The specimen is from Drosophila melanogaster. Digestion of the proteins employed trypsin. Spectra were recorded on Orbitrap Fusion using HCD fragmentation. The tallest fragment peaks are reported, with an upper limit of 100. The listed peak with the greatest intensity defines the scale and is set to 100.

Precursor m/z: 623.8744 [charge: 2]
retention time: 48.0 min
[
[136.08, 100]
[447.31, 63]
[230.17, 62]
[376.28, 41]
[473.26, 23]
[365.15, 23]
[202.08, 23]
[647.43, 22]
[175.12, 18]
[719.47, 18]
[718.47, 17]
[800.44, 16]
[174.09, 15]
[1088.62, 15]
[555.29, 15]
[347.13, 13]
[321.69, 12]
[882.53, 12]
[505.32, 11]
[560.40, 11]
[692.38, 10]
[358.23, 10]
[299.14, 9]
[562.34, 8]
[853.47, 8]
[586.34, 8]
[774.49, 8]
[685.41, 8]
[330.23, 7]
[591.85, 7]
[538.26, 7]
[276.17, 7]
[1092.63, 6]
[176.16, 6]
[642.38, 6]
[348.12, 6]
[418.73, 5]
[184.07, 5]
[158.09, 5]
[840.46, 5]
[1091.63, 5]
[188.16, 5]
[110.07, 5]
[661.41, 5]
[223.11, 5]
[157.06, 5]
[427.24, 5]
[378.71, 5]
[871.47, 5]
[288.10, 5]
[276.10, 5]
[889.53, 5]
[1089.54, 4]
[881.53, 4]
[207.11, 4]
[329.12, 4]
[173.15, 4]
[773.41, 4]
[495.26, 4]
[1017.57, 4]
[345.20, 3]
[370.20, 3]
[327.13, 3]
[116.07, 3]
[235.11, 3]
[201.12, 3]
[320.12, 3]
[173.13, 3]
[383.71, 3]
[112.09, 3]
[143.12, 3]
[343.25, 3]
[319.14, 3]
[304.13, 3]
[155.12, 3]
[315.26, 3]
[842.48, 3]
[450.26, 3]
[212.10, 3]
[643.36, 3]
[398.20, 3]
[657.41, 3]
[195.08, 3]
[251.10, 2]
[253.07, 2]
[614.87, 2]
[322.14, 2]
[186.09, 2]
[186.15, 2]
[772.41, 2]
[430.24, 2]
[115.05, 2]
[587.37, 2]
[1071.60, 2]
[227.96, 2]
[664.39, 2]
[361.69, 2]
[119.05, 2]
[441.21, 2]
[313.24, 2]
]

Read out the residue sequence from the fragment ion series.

The precursor appears at m/z 623.8744 with charge 2+; its neutral mass is 1245.734 Da.

y series, read from the C-terminus, beginning at water plus a proton (19.018):
y1 376.28: +357.26 = K(+229.16)
y2 447.31: +71.03 = A
y3 562.34: +115.03 = D
y4 661.41: +99.07 = V
y5 774.49: +113.08 = L/I
The gap from the last y ion to the whole peptide (MH+) is 472.25, which corresponds to a gap consistent with D + Q, or E + N, or G + W, after taking off the terminal +229.16

For the b series, read from the N-terminus and start from a proton (1.007):
b1 358.23: +357.22 = Q with the terminal +229.16
b2 473.26: +115.03 = D
b3 586.34: +113.08 = L/I
b4 685.41: +99.07 = V
b5 800.44: +115.03 = D
b6 871.47: +71.03 = A
From the final b ion to the full peptide (MH+, water subtracted): 357.26 = K(+229.16)

Answer: the peptide is (+229.16)-QDLVDAK(+229.16), with calculated mass 1245.733 Da. These steps cannot tell L from I.

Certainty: secure, 99%
Peaks accounted for:
447.31: y2
230.17: cleaved tag
376.28: y1
473.26: b2
800.44: b5
358.23: b1
562.34: y3
586.34: b3
774.49: y5
685.41: b4
330.23: a1
661.41: y4
871.47: b6
657.41: a4
614.87: precursor-H2O^2